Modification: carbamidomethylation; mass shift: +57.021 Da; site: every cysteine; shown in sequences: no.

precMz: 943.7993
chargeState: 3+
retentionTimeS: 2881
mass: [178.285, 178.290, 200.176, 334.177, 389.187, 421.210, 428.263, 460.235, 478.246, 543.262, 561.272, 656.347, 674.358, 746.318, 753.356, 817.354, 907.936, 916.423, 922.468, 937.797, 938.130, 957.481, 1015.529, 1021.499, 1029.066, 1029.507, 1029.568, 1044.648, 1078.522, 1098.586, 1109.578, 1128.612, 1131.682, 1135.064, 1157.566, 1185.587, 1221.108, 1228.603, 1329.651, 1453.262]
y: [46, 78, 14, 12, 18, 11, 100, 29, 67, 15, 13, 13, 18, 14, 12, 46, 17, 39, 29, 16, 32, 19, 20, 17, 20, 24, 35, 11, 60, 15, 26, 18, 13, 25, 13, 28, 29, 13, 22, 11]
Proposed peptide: LGAM[+15.9949]ATINQVIDQETAQLVAEEM[+15.9949]GHK, probability 0.99
Formula: C118H197N33O43S2
Matched intensity: 52%
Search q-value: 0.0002
Protein: Translation initiation factor IF-2 (infB, P0A706)
Residues: 339-364
Taxon: Escherichia coli
Neutral mass: 2828.376 Da
Order not fixed by the main ion series: L1-M4, Q9-V10, D12-E14, E21-K26
Peak labels: 1078.52 y19^2+ | 817.35 y7 | 916.42 y8 | 938.13 prec-17^3+ | 922.47 prec-64^3+ | 1221.11 y22^2+ | 1185.59 y21^2+ | 1135.06 y20^2+ | 1029.51 y9 | 1329.65 y12 | 1015.53 b10 | 674.36 b7 | 1128.61 b11 | 389.19 b4 | 907.94 y16^2+ | 1021.50 y18^2+ | 937.80 prec-18^3+ | 543.26 b6-18 | 746.32 y6 | 1228.60 y11 | 656.35 b7-18 | 1157.57 y10 | 561.27 b6 | 753.36 y7-64

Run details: The material is from Escherichia coli. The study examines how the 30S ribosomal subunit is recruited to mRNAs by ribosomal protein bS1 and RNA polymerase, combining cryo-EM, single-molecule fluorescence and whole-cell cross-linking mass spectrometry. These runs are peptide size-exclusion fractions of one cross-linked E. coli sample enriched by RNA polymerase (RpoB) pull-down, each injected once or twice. Conditions of this sample: fraction: peptide SEC fraction 6. The protease used was trypsin. MS/MS on Orbitrap Fusion Lumos, fragmentation by HCD.